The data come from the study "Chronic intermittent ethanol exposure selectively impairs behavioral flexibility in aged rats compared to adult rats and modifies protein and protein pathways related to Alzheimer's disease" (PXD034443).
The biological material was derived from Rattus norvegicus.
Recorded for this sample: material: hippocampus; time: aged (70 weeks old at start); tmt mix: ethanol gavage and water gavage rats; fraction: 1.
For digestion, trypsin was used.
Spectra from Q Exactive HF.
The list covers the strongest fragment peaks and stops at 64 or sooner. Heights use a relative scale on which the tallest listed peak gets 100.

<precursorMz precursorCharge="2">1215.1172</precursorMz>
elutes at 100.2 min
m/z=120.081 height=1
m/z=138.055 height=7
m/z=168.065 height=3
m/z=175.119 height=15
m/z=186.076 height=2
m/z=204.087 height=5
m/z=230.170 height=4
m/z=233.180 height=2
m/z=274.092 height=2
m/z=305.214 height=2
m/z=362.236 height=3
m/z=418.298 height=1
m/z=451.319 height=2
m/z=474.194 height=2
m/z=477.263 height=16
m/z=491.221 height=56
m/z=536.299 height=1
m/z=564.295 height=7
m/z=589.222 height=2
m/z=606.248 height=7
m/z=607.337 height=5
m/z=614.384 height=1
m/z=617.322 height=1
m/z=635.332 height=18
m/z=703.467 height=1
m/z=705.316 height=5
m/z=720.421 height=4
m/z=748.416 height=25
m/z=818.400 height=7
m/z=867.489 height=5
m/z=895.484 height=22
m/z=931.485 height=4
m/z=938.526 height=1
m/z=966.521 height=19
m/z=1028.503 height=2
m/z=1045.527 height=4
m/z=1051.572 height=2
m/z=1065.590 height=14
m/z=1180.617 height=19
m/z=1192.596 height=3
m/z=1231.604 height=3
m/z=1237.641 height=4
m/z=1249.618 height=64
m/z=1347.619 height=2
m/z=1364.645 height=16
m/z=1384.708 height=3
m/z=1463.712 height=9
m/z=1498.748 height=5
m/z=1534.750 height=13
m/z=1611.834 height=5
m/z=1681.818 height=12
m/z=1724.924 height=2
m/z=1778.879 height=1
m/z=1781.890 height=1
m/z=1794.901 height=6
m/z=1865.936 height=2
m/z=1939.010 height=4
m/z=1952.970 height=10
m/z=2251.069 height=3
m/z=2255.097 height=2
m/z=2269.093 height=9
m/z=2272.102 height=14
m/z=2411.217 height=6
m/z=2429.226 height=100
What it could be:
* [+304.2071]-GDSALFAVN[+0.9840]GFNILVDGGSDR, probability 99%
PTMs: a TMTpro tag on the N-terminus and deamidation on N9 | Monoisotopic mass: 2428.2195 Da | Precursor mass error: +0.1 ppm | Backbone bonds with an ion: 17 of 20 | Neutral mass: 2428.220 Da | Residues whose order the peaks leave open: G17-D20
Peak assignments:
175.119 → y1
491.221 → y5
606.248 → y6
705.316 → y7
818.400 → y8
931.485 → y9
1045.527 → y10
1192.596 → y11
1249.618 → y12
1364.645 → y13
1463.712 → y14
1534.750 → y15
1681.818 → y16
1794.901 → y17
1865.936 → y18
1952.970 → y19
362.236 → b1
477.263 → b2
564.295 → b3
635.332 → b4
748.416 → b5
895.484 → b6
966.521 → b7
1065.590 → b8
1180.617 → b9
1237.641 → b10
1384.708 → b11
1498.748 → b12
1611.834 → b13
1724.924 → b14
1939.010 → b16
2255.097 → b20
474.194 → y5-NH3
589.222 → y6-NH3
1028.503 → y10-NH3
1231.604 → y12-H2O
1347.619 → y13-NH3
617.322 → b4-H2O
536.299 → a3
607.337 → a4
720.421 → a5
867.489 → a6
938.526 → a7
2429.226 → parent
120.081 → immonium F
305.214 → intact tag